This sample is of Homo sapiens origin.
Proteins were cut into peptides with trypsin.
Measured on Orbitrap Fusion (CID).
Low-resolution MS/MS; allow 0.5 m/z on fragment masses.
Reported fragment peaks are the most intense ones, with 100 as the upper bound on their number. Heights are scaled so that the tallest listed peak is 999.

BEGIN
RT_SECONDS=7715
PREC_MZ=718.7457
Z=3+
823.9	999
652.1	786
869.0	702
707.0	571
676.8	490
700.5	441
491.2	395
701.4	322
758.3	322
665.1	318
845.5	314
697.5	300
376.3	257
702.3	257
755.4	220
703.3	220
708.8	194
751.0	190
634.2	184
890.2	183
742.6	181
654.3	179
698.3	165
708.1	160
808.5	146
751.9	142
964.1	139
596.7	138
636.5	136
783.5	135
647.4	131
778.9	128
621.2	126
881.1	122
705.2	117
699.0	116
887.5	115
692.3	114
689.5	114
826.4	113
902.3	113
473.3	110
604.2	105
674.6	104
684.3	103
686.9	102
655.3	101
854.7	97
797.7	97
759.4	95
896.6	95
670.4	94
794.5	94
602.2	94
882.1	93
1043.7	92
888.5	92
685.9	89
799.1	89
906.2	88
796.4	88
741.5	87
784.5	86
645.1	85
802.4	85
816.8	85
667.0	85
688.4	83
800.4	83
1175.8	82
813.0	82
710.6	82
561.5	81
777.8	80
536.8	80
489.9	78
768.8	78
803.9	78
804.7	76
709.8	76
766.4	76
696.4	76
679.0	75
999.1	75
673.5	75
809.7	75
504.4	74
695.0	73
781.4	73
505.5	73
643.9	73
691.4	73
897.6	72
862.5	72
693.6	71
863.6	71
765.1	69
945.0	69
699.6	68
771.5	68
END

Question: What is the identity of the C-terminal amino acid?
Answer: K = lysine.

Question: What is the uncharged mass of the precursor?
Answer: Computed: 2153.215 Da. Method: (m/z − 1.00728) × 3.

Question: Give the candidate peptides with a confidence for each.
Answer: [TMT6plex]-LNNLVLFDK[Acetyl]ATYDK[TMT6plex], 0.99

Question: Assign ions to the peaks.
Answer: y1 (376.3); y2 (491.2); y3 (654.3); y3 M+1 (655.3); b9++ (665.1); b4 (684.3); b10++ (700.5); b11++ (751.0); y4 (755.4); b5-NH3 (766.4); b5 (783.5); b5 M+1 (784.5); y5 (826.4); b13++ (890.2); b6 (896.6); b7 (1043.7)